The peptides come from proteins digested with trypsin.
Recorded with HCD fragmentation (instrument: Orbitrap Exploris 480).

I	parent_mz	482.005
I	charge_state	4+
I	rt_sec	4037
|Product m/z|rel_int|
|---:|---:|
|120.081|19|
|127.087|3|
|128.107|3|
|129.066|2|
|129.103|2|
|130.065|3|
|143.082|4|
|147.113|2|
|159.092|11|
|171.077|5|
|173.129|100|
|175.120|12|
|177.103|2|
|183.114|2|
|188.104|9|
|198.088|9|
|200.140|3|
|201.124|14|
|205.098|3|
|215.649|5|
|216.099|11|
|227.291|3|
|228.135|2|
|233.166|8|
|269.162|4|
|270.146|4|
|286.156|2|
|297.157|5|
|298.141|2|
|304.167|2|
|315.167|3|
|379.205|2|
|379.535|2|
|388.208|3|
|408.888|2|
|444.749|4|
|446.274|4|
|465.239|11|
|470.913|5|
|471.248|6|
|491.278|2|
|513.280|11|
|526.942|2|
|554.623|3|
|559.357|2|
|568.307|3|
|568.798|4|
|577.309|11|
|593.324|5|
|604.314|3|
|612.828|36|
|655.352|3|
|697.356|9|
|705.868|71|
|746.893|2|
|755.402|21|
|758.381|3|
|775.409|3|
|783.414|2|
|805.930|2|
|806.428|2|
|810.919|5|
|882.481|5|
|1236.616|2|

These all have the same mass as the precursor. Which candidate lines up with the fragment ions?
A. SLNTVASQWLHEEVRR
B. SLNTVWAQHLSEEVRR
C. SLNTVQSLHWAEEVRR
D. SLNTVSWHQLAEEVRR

Option B. Counting the matched b and y ions gives 8 for A, 15 for B, 8 for C and 8 for D.

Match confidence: almost certain
Ions assigned: 159.09 W immonium | 173.13 a(2) | 175.12 y(1) | 183.11 b(2)-H2O | 188.10 internal NT-CO | 198.09 internal NT-H2O | 200.14 internal LN-CO | 201.12 b(2) | 215.65 y(3)++ | 216.10 internal NT | 228.14 internal LN | 286.16 internal VW | 297.16 b(3)-H2O | 298.14 b(3)-NH3 | 315.17 b(3) | 379.21 y(6)-H2O++ | 388.21 y(6)++ | 408.89 y(10)+++ | 444.75 y(7)++ | 470.91 y(11)+++ | 471.25 y(11)+++ iso1 | 513.28 y(8)++ | 568.31 y(9)-H2O++ | 568.80 y(9)-NH3++ | 577.31 y(9)++ | 604.31 y(10)-NH3++ | 612.83 y(10)++ | 697.36 y(11)-NH3++ | 705.87 y(11)++ | 746.89 y(12)-NH3++ | 755.40 y(12)++ | 758.38 y(6)-NH3 | 775.41 y(6) | 805.93 y(13)++ | 806.43 y(13)++ iso1